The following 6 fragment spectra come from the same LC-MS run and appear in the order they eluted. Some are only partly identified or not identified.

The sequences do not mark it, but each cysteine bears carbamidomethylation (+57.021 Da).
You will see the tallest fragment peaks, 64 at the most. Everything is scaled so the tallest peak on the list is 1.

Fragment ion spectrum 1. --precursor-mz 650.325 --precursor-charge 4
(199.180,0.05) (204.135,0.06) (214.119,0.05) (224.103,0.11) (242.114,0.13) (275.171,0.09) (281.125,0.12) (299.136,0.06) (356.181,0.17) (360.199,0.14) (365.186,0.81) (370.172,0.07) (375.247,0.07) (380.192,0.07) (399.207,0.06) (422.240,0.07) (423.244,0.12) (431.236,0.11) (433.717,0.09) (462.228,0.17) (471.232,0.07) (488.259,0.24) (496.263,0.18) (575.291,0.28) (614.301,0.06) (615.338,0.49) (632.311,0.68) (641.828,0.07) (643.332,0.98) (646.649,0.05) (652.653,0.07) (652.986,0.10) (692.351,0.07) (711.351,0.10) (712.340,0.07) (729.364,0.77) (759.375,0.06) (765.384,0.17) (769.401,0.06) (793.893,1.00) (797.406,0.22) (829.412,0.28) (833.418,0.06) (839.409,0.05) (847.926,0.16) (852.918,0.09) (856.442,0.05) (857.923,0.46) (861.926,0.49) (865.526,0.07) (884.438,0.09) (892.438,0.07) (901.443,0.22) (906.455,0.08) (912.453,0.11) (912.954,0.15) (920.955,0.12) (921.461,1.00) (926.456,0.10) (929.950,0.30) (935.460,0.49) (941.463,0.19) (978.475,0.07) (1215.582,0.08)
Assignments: 793.89 is y14 2+; 901.44 is y16 2+; 797.41 is b7; 765.38 is y13 2+; 431.24 is y7 2+; 692.35 is y12-H2O 2+; 892.44 is y16-H2O 2+; 399.21 is b7 2+
Top candidate: NNRGNLQTNGQSPPMQKQSQSQR
Conf.: 60%

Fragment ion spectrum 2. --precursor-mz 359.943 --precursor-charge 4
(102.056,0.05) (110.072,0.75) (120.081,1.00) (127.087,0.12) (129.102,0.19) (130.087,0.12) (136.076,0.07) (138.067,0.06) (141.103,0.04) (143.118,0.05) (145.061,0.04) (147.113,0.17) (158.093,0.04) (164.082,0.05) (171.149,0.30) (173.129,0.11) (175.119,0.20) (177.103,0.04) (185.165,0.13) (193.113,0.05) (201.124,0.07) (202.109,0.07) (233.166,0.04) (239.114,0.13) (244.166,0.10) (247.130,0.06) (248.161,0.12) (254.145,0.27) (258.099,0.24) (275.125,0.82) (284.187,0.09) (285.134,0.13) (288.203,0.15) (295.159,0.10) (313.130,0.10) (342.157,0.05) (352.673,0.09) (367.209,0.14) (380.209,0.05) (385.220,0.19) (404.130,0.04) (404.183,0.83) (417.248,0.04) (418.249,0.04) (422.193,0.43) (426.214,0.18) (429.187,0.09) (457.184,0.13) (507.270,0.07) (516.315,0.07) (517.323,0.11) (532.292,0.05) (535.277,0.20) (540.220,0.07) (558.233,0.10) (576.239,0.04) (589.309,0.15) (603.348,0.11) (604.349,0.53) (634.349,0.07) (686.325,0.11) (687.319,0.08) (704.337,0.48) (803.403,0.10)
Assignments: 120.08 is F immonium; 404.18 is b3-H2O; 275.13 is b2; 110.07 is H immonium; 704.34 is y6; 422.19 is b3; 535.28 is b4; 129.10 is y1-H2O; 385.22 is y3; 147.11 is y1; 589.31 is y5; 367.21 is b6 2+; 239.11 is internal-HT; 457.18 is internal-DGFH; 285.13 is internal-HF; 248.16 is y2; 130.09 is y1-NH3; 686.33 is y6-H2O; 295.16 is y5 2+; 803.40 is y7; 352.67 is y6 2+; 687.32 is y6-NH3; 634.35 is b5; 138.07 is b2 2+; 247.13 is a2; 342.16 is internal-GFH; 193.11 is y3 2+; 532.29 is y4
Top candidate: HHFLVVDGFHTK
Conf.: 99%
Modifications: none; Calculated monoisotopic mass: 1435.7361 Da; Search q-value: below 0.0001; Protein: Juvenile hormone binding protein (Q94607); Residues: 526-537

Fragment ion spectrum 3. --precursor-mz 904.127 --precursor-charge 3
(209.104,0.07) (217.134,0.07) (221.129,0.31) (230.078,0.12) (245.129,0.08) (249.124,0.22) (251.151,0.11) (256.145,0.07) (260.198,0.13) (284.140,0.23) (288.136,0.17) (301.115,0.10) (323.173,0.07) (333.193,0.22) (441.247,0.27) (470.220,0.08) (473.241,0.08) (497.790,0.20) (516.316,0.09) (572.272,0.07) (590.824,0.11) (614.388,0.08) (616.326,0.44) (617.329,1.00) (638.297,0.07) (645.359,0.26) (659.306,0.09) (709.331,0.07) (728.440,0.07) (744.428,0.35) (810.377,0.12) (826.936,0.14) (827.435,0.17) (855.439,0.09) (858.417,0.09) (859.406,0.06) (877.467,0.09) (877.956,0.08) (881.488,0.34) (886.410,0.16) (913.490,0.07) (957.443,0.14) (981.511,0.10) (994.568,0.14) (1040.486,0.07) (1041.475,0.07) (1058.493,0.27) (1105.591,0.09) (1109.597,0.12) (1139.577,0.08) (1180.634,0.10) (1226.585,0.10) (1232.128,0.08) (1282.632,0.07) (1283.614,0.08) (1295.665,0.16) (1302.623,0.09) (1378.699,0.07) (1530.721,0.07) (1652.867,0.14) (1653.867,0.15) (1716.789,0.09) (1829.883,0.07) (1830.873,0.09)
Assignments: 744.43 is y6; 881.49 is y7; 221.13 is a2; 1058.49 is b10; 441.25 is y7 2+; 645.36 is y5; 249.12 is b2; 497.79 is y8 2+; 827.44 is y14 2+ 13C; 288.14 is b3-H2O; 1295.67 is y11; 886.41 is b8; 1653.87 is y14 13C; 994.57 is y8; 957.44 is b9; 826.94 is y14 2+; 1652.87 is y14; 260.20 is y2; 1109.60 is y9; 251.15 is internal-LH; 590.82 is y10 2+; 1180.63 is y10; 981.51 is y17 2+; 1830.87 is b17 13C; 1302.62 is b12; 1716.79 is b16; 858.42 is a8; 877.47 is y15 2+; 659.31 is internal-PFLDAD; 516.32 is y4; 470.22 is b9-H2O 2+; 473.24 is internal-PFLD; 245.13 is internal-PF; 217.13 is internal-PF-CO; 1282.63 is b23 2+; 209.10 is internal-HA; 1040.49 is b10-H2O; 1530.72 is b14; 1829.88 is b17; 1041.48 is b10-NH3
Top candidate: FTGQSDLHATPFLDADLHVEQQIK
Conf.: 99%
Modifications: none; Calculated monoisotopic mass: 2709.3398 Da; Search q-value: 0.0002; Protein: Apolipophorins (Q9U943); Residues: 204-227

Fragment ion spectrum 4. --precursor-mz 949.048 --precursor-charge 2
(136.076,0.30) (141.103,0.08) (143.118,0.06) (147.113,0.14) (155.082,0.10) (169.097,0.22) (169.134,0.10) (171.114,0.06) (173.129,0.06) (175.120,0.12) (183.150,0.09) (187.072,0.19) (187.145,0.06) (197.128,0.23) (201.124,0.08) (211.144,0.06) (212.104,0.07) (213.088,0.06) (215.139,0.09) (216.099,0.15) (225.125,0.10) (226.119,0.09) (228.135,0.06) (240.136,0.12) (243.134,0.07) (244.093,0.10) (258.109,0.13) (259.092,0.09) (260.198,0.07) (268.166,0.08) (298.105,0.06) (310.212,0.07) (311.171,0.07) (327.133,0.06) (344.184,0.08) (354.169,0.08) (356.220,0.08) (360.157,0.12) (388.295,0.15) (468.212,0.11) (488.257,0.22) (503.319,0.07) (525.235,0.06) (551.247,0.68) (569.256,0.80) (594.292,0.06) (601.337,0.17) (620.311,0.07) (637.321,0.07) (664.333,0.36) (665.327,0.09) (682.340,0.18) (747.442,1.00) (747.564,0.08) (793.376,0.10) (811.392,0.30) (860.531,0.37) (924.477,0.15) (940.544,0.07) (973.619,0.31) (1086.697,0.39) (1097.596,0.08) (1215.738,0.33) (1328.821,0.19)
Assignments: 747.44 is y6; 569.26 is b5; 551.25 is b5-H2O; 1086.70 is y9; 860.53 is y7; 664.33 is b6-H2O; 1215.74 is y10; 973.62 is y8; 811.39 is b7; 197.13 is a2; 1328.82 is y11; 682.34 is b6; 601.34 is internal-PFDKL; 216.10 is internal-NT; 924.48 is b8; 388.30 is y3; 147.11 is y1; 360.16 is internal-PFD; 468.21 is b4; 244.09 is internal-EN; 793.38 is b7-H2O; 225.13 is b2; 183.15 is internal-LP-CO; 215.14 is internal-TL; 665.33 is b6-NH3; 354.17 is b3; 356.22 is internal-LEL; 344.18 is internal-TLE; 503.32 is y4; 260.20 is y2; 243.13 is internal-IE; 187.15 is internal-TL-CO; 211.14 is internal-LP
Top candidate: (pyro)-QIENTLELLLPFDKLK
Conf.: 99%
Modifications: cyclisation to pyroglutamate on the N-terminus; Calculated monoisotopic mass: 1896.0608 Da; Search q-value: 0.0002; Protein: Apolipophorins (Q9U943); Residues: 1707-1722

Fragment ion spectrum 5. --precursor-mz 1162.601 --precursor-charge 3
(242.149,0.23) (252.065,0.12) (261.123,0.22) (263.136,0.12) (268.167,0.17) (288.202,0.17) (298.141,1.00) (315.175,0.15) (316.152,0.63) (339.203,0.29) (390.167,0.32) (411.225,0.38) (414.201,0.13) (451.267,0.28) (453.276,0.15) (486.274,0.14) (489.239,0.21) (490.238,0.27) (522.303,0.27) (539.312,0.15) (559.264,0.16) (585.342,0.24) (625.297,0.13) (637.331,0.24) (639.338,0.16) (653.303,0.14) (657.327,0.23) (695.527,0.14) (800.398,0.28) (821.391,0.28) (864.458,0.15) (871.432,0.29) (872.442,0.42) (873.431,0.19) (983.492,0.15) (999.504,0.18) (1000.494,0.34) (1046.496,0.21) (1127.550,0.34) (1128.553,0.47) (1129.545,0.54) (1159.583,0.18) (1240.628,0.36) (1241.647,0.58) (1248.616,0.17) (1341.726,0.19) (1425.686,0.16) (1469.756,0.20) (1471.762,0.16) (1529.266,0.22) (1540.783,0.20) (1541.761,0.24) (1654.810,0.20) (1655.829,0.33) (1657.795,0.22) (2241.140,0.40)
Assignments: 298.14 is b3-H2O; 316.15 is b3; 1241.65 is y21-H2O 2+; 411.23 is b4-H2O; 1240.63 is y10; 1127.55 is y9; 390.17 is internal-PYE; 871.43 is y7; 339.20 is internal-PQL; 451.27 is y3; 800.40 is y6; 522.30 is y4; 585.34 is internal-PQLFV; 637.33 is y5; 657.33 is internal-PAPYEV; 1529.27 is y26 2+; 489.24 is internal-PYEV; 999.50 is y8; 1248.62 is b11; 288.20 is y2; 1471.76 is y25-H2O 2+; 486.27 is internal-PQLF; 414.20 is internal-VNAE
Top candidate: DVTLPAPYEVYPQLFVNAEVIQQAYDAYLR
Conf.: 90%
Modifications: none; Calculated monoisotopic mass: 3484.7555 Da; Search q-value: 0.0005

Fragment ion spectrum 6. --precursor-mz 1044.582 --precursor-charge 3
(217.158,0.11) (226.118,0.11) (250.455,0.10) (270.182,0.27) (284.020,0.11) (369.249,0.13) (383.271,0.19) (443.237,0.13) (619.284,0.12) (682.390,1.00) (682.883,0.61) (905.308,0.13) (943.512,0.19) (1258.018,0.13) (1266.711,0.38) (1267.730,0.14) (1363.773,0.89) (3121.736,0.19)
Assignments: 682.39 is y12 2+; 1363.77 is y12; 1266.71 is y11; 270.18 is b3; 369.25 is b4
Top candidate: VVAVIGAVVDVQFEDNLPPILNALEVQNR
Conf.: 60%

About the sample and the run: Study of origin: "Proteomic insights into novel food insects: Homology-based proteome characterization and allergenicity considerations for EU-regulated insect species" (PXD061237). Six edible insect species were profiled by nanoflow LC-MS/MS to build homology-based protein databases and detect allergens. The design compares species rather than treatments. The sample: material: dried whole insect powder. The proteins underwent trypsin digestion. Note that the instrument was Q Exactive HF.